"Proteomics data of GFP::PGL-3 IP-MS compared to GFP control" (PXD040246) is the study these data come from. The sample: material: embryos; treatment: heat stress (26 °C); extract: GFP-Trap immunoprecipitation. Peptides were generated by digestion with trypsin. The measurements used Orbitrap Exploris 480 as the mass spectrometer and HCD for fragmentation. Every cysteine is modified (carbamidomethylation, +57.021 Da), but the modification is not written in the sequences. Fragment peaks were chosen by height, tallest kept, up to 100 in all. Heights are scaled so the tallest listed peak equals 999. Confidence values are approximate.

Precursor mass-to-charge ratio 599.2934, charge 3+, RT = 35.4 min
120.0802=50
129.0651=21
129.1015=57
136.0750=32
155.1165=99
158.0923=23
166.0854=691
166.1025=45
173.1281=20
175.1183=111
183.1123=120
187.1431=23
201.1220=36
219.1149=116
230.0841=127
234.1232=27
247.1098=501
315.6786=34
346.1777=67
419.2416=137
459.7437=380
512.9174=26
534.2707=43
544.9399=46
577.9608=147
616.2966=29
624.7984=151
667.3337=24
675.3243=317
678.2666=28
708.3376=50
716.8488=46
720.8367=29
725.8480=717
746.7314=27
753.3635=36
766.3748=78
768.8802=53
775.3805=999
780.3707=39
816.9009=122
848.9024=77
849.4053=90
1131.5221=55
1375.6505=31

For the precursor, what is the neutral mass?
Neutral mass = 3 × (m/z − 1.00728) = 1794.858 Da.

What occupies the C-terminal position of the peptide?
Arginine, written R.

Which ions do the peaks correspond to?
y1 = 175.1183, y3 = 419.2416, y4 = 534.2707, y7^2 = 459.7437, y11^2 = 624.7984, y12^2 = 675.3243, y13^2 = 725.8480, y14^2 = 775.3805, y15^2 = 848.9024, b2 = 247.1098, b3 = 346.1777, y1-NH3 = 158.0923, y13-H2O^2 = 716.8488, y14-H2O^2 = 766.3748, y15-CH4SO^2 = 816.9009, b2-CH4SO = 183.1123, a2 = 219.1149, precursor-CH4SO^3 = 577.9608, internal VT-CO = 173.1281, internal VT = 201.1220, y15^2 13C = 849.4053

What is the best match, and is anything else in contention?
VM(ox)VTTGGTDLRDDIMR
Estimated confidence: confident
Also possible: nothing close